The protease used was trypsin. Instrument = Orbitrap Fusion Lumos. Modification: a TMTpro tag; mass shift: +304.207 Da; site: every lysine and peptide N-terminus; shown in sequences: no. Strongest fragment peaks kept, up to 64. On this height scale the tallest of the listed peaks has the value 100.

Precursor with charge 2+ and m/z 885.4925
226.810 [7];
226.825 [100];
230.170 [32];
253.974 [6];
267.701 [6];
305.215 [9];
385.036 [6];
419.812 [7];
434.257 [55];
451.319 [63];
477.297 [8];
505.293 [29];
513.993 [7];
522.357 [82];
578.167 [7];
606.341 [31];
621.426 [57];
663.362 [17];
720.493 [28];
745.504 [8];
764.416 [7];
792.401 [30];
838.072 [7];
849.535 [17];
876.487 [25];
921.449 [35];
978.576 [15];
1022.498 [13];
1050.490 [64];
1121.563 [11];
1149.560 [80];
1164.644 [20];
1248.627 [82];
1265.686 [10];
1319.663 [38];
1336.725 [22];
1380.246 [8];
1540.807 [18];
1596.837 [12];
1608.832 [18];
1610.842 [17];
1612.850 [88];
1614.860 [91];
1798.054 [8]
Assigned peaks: {"451.319": "y1 +K", "522.357": "y2 +A", "621.426": "y3 +V", "720.493": "y4 +V", "849.535": "y5 +E", "978.576": "y6 +E", "1164.644": "y8 +GE", "1265.686": "y9 +T", "1336.725": "y10 +A", "434.257": "b1 +E", "505.293": "b2 +A", "606.341": "b3 +T", "663.362": "b4 +G", "792.401": "b5 +E", "921.449": "b6 +E", "1050.490": "b7 +E", "1149.560": "b8 +V", "1248.627": "b9 +V", "1319.663": "b10 +A", "477.297": "a2", "1022.498": "a7", "1121.563": "a8", "876.487": "p-H2O^2+", "305.215": "intact tag"}
Match: EATGEEEVVAK [99%]
Mods: only the fixed ones
Mass error: +0.0 ppm
Explained intensity: 64%
Bond coverage: 10 of 10
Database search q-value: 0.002
Species: Bdellovibrio bacteriovorus
Measured neutral mass: 1768.970 Da